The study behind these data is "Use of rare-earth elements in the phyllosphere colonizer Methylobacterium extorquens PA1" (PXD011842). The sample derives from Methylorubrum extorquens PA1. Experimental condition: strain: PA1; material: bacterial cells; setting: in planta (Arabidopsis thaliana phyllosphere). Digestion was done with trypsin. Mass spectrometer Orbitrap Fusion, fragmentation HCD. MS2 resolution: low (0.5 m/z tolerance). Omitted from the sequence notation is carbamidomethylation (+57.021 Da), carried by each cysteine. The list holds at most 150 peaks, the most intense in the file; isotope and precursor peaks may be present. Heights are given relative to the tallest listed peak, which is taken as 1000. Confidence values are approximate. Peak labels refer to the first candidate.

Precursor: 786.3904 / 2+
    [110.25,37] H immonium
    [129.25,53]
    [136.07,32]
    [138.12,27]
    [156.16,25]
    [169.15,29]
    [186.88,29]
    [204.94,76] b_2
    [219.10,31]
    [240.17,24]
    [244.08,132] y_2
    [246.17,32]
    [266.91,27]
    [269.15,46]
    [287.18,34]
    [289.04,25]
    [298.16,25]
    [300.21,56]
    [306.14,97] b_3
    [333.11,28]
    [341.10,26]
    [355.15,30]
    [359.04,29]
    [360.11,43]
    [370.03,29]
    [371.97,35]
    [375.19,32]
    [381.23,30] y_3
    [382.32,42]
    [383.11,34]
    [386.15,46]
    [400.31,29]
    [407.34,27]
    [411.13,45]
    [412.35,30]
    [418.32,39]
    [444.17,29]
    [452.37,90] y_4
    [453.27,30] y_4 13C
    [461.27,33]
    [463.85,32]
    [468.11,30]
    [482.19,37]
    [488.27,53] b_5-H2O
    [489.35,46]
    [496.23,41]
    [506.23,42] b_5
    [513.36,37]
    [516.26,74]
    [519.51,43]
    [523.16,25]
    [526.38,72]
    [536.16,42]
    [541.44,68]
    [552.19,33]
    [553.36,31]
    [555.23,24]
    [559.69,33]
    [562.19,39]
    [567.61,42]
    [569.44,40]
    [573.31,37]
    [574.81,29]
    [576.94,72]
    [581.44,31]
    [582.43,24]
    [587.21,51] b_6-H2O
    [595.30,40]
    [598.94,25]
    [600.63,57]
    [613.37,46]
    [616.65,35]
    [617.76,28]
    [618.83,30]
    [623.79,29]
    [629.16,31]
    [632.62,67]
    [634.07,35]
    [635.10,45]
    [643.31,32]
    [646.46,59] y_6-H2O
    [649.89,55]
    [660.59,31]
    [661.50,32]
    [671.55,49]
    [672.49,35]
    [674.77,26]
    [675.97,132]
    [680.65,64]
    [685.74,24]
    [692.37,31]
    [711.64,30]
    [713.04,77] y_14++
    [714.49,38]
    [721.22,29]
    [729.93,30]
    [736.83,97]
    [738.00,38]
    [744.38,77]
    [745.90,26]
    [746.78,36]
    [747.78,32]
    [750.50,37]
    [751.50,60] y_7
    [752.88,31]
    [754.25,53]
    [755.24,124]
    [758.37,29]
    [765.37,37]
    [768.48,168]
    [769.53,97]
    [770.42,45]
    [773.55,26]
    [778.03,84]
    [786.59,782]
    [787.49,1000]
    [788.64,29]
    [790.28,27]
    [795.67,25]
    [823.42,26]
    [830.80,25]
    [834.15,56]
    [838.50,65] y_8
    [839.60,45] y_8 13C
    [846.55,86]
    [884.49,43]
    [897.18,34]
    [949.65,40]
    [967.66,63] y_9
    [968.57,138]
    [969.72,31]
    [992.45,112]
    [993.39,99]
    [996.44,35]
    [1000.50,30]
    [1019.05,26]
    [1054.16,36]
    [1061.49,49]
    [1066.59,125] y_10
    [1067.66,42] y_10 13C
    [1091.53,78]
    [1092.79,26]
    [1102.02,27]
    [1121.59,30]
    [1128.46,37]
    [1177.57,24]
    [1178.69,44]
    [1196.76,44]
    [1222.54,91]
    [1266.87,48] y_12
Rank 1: M(ox)GTAEVESSLVAHPK (99%)
Modified residues: oxidation on M1; Intensity explained: 14%; Backbone bonds with an ion: 10 of 14; Protein match: Acetyl-coenzyme A synthetase (acsA, A9W5V0); Protein positions: 526-540; Protein's organism: Methylorubrum extorquens; Precursor neutral mass: 1570.766 Da; Order not shown by the fragments: A4-E5, S9-V11, P14-K15